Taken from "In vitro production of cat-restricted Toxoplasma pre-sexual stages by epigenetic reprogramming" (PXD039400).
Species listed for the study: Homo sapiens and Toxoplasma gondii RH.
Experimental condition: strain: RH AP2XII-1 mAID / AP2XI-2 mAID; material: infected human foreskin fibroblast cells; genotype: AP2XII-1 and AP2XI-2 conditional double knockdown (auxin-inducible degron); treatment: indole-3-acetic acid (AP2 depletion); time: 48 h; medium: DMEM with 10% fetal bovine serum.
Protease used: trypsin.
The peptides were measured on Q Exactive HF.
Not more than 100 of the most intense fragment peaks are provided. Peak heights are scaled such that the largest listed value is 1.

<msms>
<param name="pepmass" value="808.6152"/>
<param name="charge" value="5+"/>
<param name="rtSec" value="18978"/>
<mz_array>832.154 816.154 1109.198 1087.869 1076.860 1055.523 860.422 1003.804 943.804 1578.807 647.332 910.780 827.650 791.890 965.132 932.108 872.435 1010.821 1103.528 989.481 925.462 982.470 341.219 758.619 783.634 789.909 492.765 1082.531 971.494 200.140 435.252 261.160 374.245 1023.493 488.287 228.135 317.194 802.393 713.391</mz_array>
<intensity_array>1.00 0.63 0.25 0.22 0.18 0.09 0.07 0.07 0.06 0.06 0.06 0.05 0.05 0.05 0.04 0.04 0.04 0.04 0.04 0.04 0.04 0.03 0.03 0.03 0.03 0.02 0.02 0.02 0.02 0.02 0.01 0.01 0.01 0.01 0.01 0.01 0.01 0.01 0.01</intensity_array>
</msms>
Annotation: a(2) (200.140) | b(2) (228.135) | y(3) (317.194) | b(3) (341.219) | int. LLF (374.245) | y(8)++ (435.252) | b(4) (488.287) | y(9)++ (492.765) | y(7) (713.391) | y(24)+++ (932.108) | y(25)+++ (965.132) | y(26)+++ (1010.821) | y(28)+++ (1076.860) | y(29)+++ (1109.198)
ID: NLLFLLPPTHVDM[Oxidation]ETFVDEIGRFPQEDRPLADAAR (90%)
PTMs: oxidation on M13; Chemical formula: C181H280N48O55S; Mass error: +2.1 ppm; Share of listed intensity explained: 20%; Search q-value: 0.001; Protein: Rhoptry protein 4 (ROP4, Q5Y808); Residues: 358-392; Residues whose order the peaks leave open: N1-L2, P8-T9, D12-E26, P29-D32, A33-R35